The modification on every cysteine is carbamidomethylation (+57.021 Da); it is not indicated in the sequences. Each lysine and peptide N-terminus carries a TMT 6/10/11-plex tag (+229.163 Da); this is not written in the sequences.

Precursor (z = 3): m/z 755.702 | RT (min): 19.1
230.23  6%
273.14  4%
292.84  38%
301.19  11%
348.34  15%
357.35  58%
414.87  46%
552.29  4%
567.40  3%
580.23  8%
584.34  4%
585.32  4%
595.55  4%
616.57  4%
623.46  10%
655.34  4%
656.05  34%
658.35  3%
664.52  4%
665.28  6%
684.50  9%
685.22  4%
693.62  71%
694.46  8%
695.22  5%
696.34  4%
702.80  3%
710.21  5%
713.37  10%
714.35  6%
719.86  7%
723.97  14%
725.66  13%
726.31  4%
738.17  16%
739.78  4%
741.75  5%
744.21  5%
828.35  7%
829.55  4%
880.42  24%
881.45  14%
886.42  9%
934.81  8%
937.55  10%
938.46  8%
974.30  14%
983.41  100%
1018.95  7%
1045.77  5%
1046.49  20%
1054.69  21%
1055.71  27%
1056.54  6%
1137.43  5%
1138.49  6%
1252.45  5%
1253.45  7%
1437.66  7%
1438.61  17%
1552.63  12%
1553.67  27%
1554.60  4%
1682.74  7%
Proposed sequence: APPGAAGEGPGCADDEGPVRR
Reliability: 99%
Alternatives: none in contention
Mods: only the fixed ones; Elemental formula: C90[13C]4H150N29[15N]O33S; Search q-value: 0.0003; Species: Homo sapiens; Observed mass: 2264.084 Da
Marked peaks: 983.41 = y20(2+), 693.62 = y13(2+), 357.35 = y6(2+), 414.87 = y7(2+), 292.84 = y5(2+), 656.05 = y20(3+) or y12-H2O(2+), 1553.67 = y15-H2O, 880.42 = b8, 1046.49 = b20(2+), 881.45 = b8 isotope, 1552.63 = b15, 301.19 = b1, 623.46 = b5 or y19(3+), 937.55 = b9, 713.37 = y6, 684.50 = y13-H2O(2+), 934.81 = y19(2+), 938.46 = b9 isotope, 828.35 = y7, 1437.66 = b14, 665.28 = y12(2+), 714.35 = y6 isotope, 710.21 = b14-H2O(2+), 584.34 = y5, 273.14 = a1, 829.55 = y7 isotope, 552.29 = b4, 567.40 = y5-NH3

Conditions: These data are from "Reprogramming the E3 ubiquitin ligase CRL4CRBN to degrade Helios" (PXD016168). Sample source (organism): Homo sapiens. Sample details: run type: fraction series; strain: Jurkat; material: cells; health: T-cell acute lymphoblastic leukemia cell line; time: 4 hours; tmt channels: vehicle (DMSO) x3, ALV1 1 µM, ALV2 1 µM; fraction: 4. The digestion used trypsin. Which instrument and fragmentation? Orbitrap Fusion Lumos and CID. Expect fragment mass errors of up to 0.5 m/z.